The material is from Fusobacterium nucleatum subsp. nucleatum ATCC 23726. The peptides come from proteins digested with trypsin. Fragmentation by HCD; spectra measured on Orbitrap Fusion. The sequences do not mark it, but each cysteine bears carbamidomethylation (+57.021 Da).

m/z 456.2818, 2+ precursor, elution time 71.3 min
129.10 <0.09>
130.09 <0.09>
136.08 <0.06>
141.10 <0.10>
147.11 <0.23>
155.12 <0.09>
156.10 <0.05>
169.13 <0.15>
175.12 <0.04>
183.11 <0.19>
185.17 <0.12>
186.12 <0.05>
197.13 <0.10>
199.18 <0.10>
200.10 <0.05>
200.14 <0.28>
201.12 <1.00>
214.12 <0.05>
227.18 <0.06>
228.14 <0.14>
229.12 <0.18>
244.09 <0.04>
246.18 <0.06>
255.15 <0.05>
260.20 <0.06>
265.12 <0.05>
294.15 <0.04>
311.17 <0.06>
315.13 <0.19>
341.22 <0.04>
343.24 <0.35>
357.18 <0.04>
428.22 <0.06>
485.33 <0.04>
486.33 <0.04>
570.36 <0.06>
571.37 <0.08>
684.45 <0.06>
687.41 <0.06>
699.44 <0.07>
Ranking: {"DLILNPVK": "98%"}
Theoretical neutral mass: 910.5488 Da; Matched intensity: 64%
Fragment matches: 147.11 y1 | 246.18 y2 | 343.24 y3 | 570.36 y5 | 229.12 b2 | 129.10 y1-H2O | 130.09 y1-NH3 | 201.12 a2 | 169.13 int(PV-CO) | 197.13 int(PV) | 199.18 int(LI-CO) | 200.14 int(LN-CO) | 227.18 int(LI) | 228.14 int(LN) | 311.17 int(NPV) | 341.22 int(ILN)